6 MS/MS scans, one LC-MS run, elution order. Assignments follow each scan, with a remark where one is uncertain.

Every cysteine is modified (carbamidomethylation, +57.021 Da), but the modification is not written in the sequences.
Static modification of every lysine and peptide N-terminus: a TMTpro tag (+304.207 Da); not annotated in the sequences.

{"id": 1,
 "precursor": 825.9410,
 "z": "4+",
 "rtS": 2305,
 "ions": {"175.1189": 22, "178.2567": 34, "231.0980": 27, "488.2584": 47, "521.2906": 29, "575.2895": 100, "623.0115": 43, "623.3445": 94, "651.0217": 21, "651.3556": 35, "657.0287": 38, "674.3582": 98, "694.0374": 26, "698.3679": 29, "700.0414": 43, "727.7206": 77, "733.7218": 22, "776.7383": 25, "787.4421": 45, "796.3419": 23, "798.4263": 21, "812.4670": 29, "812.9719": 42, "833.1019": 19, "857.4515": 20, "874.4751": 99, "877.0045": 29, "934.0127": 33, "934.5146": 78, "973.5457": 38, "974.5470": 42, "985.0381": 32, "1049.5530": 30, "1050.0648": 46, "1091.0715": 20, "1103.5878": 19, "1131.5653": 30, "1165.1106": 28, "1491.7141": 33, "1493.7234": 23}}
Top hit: KRQEVSGTEQDTETEVSLVSGQQR picked at isotope +1
Confidence: 0.50
Not ruled out: KRQEVSGTEQ(deam)DTETEVSLVSGQQR (0.25); KRQ(deam)EVSGTEQDTETEVSLVSGQQR (0.15)
Either deamidation, or the instrument picked a heavier isotope.
Protein's organism: Mus musculus
Explained peaks, taking the likeliest candidate:
m/z 575.2895: y5
m/z 874.4751: y8
m/z 674.3582: y6
m/z 623.3445: b11+++ isotope
m/z 934.5146: b11++ isotope
m/z 488.2584: y4
m/z 787.4421: y7
m/z 623.0115: b11+++
m/z 974.5470: y9 isotope
m/z 812.9719: b9++ isotope
m/z 973.5457: y9
m/z 934.0127: b11++
m/z 812.4670: b9++
m/z 175.1189: y1
m/z 1091.0715: b14-NH3++
m/z 857.4515: y8-NH3

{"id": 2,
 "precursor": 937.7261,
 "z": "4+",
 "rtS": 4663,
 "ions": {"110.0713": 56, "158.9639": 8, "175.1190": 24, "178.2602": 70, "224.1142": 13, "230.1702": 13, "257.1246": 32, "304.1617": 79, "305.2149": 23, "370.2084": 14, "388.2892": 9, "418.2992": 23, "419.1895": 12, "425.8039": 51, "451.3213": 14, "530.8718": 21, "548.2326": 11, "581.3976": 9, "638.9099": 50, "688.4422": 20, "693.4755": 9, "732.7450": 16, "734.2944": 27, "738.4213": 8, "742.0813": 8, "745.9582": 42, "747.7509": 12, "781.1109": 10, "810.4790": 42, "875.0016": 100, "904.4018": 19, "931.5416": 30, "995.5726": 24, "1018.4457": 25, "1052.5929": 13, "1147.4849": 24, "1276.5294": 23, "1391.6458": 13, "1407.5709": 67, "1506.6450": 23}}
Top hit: LKPLTDVDEEIQNHVMEENGIGEEDER picked at isotope +1
Confidence: 0.99
Calculated mass: 3745.8602 Da | Backbone bonds with an ion: 23 of 26 | Protein's organism: Mus musculus
Explained peaks:
m/z 875.0016: b10++
m/z 304.1617: y2
m/z 1407.5709: y12
m/z 110.0713: imm(H)
m/z 425.8039: b2++
m/z 638.9099: b6++
m/z 810.4790: b9++
m/z 745.9582: b8++
m/z 931.5416: b11++
m/z 734.2944: y6
m/z 1018.4457: y9
m/z 1147.4849: y10
m/z 995.5726: b12++
m/z 175.1190: y1
m/z 305.2149: intact tag
m/z 1276.5294: y11
m/z 418.2992: b1
m/z 1506.6450: y13
m/z 530.8718: b4++
m/z 688.4422: b7++
m/z 904.4018: y8
m/z 1052.5929: b13++
m/z 747.7509: b14+++
m/z 419.1895: y3
m/z 548.2326: y4
m/z 581.3976: b5++

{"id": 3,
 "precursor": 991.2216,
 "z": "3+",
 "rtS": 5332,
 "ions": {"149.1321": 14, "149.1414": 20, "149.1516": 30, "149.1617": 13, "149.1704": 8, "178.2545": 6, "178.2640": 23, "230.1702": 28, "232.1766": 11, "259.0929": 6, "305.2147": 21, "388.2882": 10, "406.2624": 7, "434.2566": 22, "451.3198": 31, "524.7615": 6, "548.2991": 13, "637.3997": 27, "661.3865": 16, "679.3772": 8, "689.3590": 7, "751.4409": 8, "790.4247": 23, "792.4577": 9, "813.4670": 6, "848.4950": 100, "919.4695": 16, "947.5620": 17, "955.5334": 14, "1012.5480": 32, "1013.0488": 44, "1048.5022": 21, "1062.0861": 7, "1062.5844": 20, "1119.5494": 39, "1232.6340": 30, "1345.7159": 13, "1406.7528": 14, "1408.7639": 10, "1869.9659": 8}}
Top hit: ENLEEEAIIMKDVPNWK picked at isotope +1
Confidence: 0.99
Calculated mass: 2969.6354 Da | Backbone bonds with an ion: 15 of 16 | Protein's organism: Mus musculus
Explained peaks:
m/z 848.4950: y4
m/z 1013.0488: b12++ isotope
m/z 1119.5494: b7
m/z 1012.5480: b12++
m/z 451.3198: y1
m/z 1232.6340: b8
m/z 637.3997: y2
m/z 790.4247: b4
m/z 434.2566: b1
m/z 305.2147: intact tag
m/z 1048.5022: b6
m/z 1062.5844: y6
m/z 947.5620: y5
m/z 661.3865: b3
m/z 919.4695: b5
m/z 1345.7159: b9
m/z 548.2991: b2
m/z 792.4577: internal IMKD
m/z 679.3772: internal MKD
m/z 751.4409: y3
m/z 406.2624: a1
m/z 1062.0861: b13++
m/z 259.0929: internal EE
m/z 813.4670: y8++

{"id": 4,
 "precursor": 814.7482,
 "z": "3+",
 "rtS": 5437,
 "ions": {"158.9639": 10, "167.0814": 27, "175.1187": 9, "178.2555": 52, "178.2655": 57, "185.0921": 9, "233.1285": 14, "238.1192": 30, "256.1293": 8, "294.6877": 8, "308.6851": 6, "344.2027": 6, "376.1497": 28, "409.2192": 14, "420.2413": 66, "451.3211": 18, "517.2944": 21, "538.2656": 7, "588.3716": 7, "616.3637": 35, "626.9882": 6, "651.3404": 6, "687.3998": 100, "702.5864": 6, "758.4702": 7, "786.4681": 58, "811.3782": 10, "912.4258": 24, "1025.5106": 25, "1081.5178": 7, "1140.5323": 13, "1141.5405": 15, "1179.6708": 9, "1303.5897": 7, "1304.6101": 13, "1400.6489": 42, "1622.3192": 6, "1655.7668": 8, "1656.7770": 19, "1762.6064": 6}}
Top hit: DPVAVPSAPYDITCLESFR picked at isotope +1
Confidence: 0.90
Calculated mass: 2440.2269 Da | Backbone bonds with an ion: 15 of 18 | Protein's organism: Mus musculus
Explained peaks:
m/z 687.3998: b4
m/z 420.2413: b1
m/z 786.4681: b5
m/z 1400.6489: y11
m/z 616.3637: b3
m/z 238.1192: internal PSA-H2O
m/z 376.1497: internal PYD
m/z 167.0814: internal PS-H2O
m/z 1025.5106: y8
m/z 912.4258: y7
m/z 517.2944: b2
m/z 1656.7770: y14 isotope
m/z 1141.5405: y9 isotope
m/z 409.2192: y3
m/z 1140.5323: y9
m/z 811.3782: y6
m/z 175.1187: y1
m/z 185.0921: internal PS
m/z 1655.7668: y14
m/z 256.1293: internal PSA
m/z 538.2656: y4
m/z 588.3716: a3
m/z 1303.5897: y10
m/z 758.4702: a5
m/z 651.3404: y5

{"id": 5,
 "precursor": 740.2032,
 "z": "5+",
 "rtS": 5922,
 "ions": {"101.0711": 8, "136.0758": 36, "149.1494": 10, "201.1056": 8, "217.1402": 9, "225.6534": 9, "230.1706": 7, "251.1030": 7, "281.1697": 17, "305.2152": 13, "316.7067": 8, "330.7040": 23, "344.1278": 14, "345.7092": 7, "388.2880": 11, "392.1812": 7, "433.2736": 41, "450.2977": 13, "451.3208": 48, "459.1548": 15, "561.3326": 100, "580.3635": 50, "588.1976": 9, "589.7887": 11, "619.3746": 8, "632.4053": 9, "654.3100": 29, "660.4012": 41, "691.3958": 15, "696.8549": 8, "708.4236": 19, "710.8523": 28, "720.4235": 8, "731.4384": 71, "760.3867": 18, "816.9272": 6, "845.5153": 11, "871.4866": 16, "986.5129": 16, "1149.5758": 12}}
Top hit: QQVAPMDDETGKELVLALYDYQEK picked at isotope +1
Confidence: 0.90
Calculated mass: 3694.9586 Da | Backbone bonds with an ion: 10 of 23 | Protein's organism: Mus musculus
Explained peaks:
m/z 561.3326: b2
m/z 731.4384: b4
m/z 580.3635: y2
m/z 451.3208: y1
m/z 660.4012: b3
m/z 433.2736: b1
m/z 136.0758: imm(Y)
m/z 708.4236: y3
m/z 986.5129: y5
m/z 871.4866: y4
m/z 459.1548: internal PMDD
m/z 691.3958: y3-NH3
m/z 344.1278: internal PMD
m/z 305.2152: intact tag
m/z 1149.5758: y6
m/z 588.1976: internal PMDDE
m/z 632.4053: a3
m/z 619.3746: internal GKE
m/z 720.4235: internal ETGK
m/z 101.0711: imm(Q)
m/z 345.7092: y3-H2O++
m/z 392.1812: internal LYD

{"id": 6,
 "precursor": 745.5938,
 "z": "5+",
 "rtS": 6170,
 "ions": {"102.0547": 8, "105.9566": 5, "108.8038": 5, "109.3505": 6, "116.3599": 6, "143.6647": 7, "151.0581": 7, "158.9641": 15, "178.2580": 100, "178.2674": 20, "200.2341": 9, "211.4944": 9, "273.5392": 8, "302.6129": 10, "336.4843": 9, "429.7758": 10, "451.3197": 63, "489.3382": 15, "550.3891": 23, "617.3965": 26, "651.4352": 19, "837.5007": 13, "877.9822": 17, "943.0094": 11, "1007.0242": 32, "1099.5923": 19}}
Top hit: LAQPVWRPPEFEEELADCTAELGETVK picked at isotope +1
Confidence: 0.90
Calculated mass: 3721.9159 Da | Backbone bonds with an ion: 8 of 26 | Protein's organism: Mus musculus
Explained peaks:
m/z 451.3197: y1
m/z 1007.0242: b14++
m/z 617.3965: b3
m/z 550.3891: y2
m/z 651.4352: y3
m/z 877.9822: b12++
m/z 489.3382: b2
m/z 837.5007: y5
m/z 102.0547: imm(E)

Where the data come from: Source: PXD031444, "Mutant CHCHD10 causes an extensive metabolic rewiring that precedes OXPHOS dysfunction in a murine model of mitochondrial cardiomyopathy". This one is from Mus musculus. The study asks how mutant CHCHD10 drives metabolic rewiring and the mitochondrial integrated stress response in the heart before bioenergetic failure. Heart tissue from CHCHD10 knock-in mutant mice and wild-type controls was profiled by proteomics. Conditions of this sample: material: heart. Peptides were produced with trypsin as the protease. MS2 spectra: HCD, acquired on Orbitrap Fusion Lumos.